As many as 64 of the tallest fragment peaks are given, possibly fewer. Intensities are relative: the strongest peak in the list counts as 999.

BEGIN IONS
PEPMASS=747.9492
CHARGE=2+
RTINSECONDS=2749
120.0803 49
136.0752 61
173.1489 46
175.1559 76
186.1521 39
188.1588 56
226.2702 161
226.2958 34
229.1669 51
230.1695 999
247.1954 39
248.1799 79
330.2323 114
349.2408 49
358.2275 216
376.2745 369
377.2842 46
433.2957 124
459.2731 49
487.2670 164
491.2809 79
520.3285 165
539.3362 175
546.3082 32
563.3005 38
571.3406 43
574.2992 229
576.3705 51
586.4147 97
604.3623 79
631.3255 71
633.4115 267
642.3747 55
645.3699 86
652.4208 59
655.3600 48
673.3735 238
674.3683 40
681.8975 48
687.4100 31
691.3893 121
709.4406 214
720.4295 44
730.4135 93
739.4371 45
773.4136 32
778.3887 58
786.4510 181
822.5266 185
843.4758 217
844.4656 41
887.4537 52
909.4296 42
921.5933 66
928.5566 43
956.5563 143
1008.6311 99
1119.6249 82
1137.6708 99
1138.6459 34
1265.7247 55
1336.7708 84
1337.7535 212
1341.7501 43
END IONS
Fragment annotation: 376.2745 y1; 539.3362 y2; 652.4208 y3; 709.4406 y4; 822.5266 y5; 921.5933 y6; 1008.6311 y7; 1137.6708 y8; 358.2275 b1; 487.2670 b2; 574.2992 b3; 673.3735 b4; 786.4510 b5; 843.4758 b6; 956.5563 b7; 1119.6249 b8; 655.3600 b4-H2O; 330.2323 a1; 459.2731 a2; 546.3082 a3; 645.3699 a4; 928.5566 a7; 739.4371 prec-NH3^2; 136.0752 Imm-Y; 230.1695 whole tag
ID: [+229.1629]-QESVLGLYK[+229.1629]
Conf.: confident
Alternative assignments: none close
PTMs: a TMT 6/10/11-plex tag on the N-terminus and a TMT 6/10/11-plex tag on K9
Molecular formula: C63[13C]8H117N13[15N]2O19
Theoretical neutral mass: 1493.8859 Da
Mass error: -1.4 ppm
Share of listed intensity explained: 60%
Bonds covered: 8 of 8
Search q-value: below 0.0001
From protein: Mitochondrial basic amino acids transporter (SLC25A29, Q8N8R3)
Location: 52-60
Organism: Homo sapiens
Neutral mass: 1493.884 Da

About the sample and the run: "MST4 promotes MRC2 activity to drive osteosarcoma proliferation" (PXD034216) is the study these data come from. This one is from Homo sapiens. Sample conditions: strain: SaOS-2; material: osteosarcoma cells; tmt mix: MST4 overexpression and empty vector control, three replicates each. Protein digestion was performed with trypsin. The spectra come from Orbitrap Fusion, and fragmentation was by HCD.